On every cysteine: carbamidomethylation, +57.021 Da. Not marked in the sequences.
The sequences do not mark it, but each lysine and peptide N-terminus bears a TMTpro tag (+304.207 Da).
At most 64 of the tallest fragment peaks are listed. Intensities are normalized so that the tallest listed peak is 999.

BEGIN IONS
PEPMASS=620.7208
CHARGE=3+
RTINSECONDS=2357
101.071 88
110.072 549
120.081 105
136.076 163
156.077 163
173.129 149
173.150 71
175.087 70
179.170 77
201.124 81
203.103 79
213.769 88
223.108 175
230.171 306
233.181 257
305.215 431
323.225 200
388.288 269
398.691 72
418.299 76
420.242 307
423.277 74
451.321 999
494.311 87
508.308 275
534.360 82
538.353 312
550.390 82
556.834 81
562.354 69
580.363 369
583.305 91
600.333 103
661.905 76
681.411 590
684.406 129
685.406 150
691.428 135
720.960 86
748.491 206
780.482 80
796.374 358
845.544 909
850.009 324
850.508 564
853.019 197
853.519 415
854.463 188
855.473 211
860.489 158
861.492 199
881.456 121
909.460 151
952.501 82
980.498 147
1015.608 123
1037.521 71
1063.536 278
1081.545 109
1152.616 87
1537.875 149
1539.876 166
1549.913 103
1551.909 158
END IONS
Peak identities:
451.321  y1
538.353  y2
748.491  y4
845.544  y5
423.277  y5^2+
720.960  y7^2+
420.242  b1
583.305  b2
1015.608  b3
508.308  b3^2+
556.834  b4^2+
661.905  b6^2+
136.076  imm(Y)
305.215  tag ion
Best candidate: DYKPPISK (prob. 99%)
Mods: only the fixed ones
Calculated monoisotopic mass: 1859.1338 Da
Precursor mass error: +3.6 ppm
Bond coverage: 6 of 7
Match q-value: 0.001
From protein: SR-related and CTD-associated factor 8 (SCAF8, Q9UPN6)
Location: 16-23
Protein's organism: Homo sapiens
Order not fixed by the main ion series: P5-I6

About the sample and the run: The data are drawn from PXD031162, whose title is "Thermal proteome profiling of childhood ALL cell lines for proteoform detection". Sample from Homo sapiens. Sample conditions: material: cells; health: childhood B cell precursor acute lymphoblastic leukemia; extract: soluble protein after heat treatment; fraction: 55. Peptides were produced with trypsin as the protease. Measured on Q Exactive HF (HCD).